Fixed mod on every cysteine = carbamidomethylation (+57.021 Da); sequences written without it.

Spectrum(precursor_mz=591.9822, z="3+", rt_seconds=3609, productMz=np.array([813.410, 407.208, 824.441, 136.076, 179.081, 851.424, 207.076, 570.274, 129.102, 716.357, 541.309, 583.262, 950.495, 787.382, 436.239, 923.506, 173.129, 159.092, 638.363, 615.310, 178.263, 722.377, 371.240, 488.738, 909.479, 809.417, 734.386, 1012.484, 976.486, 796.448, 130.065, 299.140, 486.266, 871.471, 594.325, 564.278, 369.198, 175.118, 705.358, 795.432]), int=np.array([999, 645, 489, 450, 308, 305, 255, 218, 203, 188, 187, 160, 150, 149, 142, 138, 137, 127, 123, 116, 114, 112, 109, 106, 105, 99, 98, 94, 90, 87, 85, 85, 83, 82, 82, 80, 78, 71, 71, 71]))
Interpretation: (+43.01)-IVREPWVEQDKFGK, 0.80
Fragment assignments: 129.102 a1+, 159.092 W immonium, 541.309 b4+, 594.325 y5+, 638.363 b5+, 705.358 y6-NH3+, 722.377 y6+, 796.448 a6+, 809.417 y13++, 824.441 b6+, 851.424 y7+, 923.506 b7+, 950.495 y8+

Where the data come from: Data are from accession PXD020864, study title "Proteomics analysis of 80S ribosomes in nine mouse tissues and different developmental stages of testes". The sample was prepared from Mus musculus. Sample details: material: liver; time: adult; extract: 80S ribosome (monosome) proteins. Digest: trypsin. Which instrument and fragmentation? Orbitrap Fusion Lumos and HCD.